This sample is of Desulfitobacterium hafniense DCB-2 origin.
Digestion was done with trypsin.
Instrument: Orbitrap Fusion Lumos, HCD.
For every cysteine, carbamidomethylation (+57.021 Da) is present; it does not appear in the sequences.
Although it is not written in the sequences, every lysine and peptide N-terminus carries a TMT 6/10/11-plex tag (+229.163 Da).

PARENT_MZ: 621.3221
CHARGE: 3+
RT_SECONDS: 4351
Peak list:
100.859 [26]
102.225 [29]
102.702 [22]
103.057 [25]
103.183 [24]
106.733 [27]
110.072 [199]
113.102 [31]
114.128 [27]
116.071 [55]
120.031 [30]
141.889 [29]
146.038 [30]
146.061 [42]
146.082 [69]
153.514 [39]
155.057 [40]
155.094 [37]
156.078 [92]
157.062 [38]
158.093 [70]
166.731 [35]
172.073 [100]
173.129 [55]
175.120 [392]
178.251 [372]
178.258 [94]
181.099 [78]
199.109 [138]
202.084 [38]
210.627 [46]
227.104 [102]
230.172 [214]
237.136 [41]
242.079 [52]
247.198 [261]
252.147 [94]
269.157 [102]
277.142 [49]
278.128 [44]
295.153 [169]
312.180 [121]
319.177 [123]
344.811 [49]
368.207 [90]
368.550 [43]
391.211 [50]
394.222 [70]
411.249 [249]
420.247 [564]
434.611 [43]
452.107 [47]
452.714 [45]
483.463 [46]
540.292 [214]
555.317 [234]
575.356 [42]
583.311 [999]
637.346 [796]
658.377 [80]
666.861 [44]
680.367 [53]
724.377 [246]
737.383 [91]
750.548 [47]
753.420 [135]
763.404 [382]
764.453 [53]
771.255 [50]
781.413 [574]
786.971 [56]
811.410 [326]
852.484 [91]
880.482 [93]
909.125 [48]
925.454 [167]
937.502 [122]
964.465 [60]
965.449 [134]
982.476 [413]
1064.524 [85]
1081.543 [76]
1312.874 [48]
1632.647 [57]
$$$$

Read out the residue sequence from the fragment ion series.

The 3+ precursor ion, m/z 621.3221, has neutral mass 1860.944 Da.

y ions in order from the C-terminus, measured from water plus a proton (19.018):
y1 175.120: +156.102 = R
y2 312.180: +137.060 = H
y3 411.249: +99.069 = V
y4 540.292: +129.043 = E
y5 637.346: +97.054 = P
y6 724.377: +87.031 = S
y7 811.410: +87.033 = S
y8 925.454: +114.044 = N
y9 982.476: +57.022 = G
y10 1081.543: +99.067 = V
Subtract the last y ion from the whole peptide (MH+): 780.41 = a stretch of undetermined residues

b-ion series, N-terminus onward, starting at 1.007 (a proton):
b1 420.247: +419.240 = W(+3.99) with the terminal +229.16
b2 583.311: +163.064 = Y
b3 680.367: +97.056 = P
b4 781.413: +101.046 = T
b5 880.482: +99.069 = V
b6 937.502: +57.020 = G

W[+3.9949]YPTVGNSSPEVHR is the matched peptide, and its calculated mass is 1860.932 Da.

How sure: probable, 90%
Ions assigned: b2 = 583.311 | y5 = 637.346 | b4 = 781.413 | b1 = 420.247 | y9 = 982.476 | y1 = 175.120 | b4-H2O = 763.404 | y7 = 811.410 | y3 = 411.249 | y6 = 724.377 | a2 = 555.317 | intact tag = 230.172 | y4 = 540.292 | imm(H) = 110.072 | y2-NH3 = 295.153 | y8 = 925.454 | PT internal = 199.109 | a4 = 753.420 | y9-NH3 = 965.449 | y5 2+ = 319.177 | b6 = 937.502 | y2 = 312.180 | PE internal = 227.104 | GN internal = 172.073 | b5 = 880.482 | a5 = 852.484 | y10-NH3 = 1064.524 | PT-H2O internal = 181.099 | y10 = 1081.543 | y3-NH3 = 394.222 | y1-NH3 = 158.093 | y9-H2O = 964.465 | b3 = 680.367 | VH internal = 237.136 | NS internal = 202.084